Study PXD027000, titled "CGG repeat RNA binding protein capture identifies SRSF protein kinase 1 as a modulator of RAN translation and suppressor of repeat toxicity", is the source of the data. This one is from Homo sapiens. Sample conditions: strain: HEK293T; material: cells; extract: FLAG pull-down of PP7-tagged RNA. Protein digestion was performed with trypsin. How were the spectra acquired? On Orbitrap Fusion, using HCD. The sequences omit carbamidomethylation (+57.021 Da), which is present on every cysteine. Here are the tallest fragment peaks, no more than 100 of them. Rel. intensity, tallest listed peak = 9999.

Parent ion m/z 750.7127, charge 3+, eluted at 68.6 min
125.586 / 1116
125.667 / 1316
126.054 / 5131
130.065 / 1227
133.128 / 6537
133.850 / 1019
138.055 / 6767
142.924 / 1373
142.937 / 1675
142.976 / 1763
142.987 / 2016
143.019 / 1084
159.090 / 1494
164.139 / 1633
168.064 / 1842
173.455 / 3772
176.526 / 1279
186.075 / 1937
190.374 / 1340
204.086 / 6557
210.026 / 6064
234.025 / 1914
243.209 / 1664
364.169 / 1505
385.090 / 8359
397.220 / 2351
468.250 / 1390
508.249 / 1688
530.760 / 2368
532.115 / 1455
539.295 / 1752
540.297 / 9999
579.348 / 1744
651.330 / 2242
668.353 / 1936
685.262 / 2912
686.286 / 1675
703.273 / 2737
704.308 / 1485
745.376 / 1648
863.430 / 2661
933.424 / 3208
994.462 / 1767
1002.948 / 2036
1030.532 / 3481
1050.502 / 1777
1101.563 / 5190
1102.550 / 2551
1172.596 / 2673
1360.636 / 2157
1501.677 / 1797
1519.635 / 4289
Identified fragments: 133.128 [y1-H2O]; 159.090 [imm W]; 530.760 [b9-H2O^2+]; 540.297 [y4]; 651.330 [y5-NH3]; 668.353 [y5]; 863.430 [b7]; 994.462 [y17-NH3^2+]; 1002.948 [y17^2+]; 1030.532 [y8]; 1050.502 [b18^2+]; 1101.563 [y9]; 1172.596 [y10]
Candidate peptides:
1. K(+4.03)LGEMWNNTAADDK(+4.03)QPYEK(+4.03), 0.90
Chemical formula: C97H136[2H]12N26O33S; Error: -0.6 ppm; Cleavages seen: 8 of 18; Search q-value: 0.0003; From protein: High mobility group protein B1 (HMGB1, P09429); Location: 128-146; Measured neutral mass: 2249.116 Da; Residues the ladder does not order: K1-L2, G3-N7, N8-T9, D12-K14, P16-E18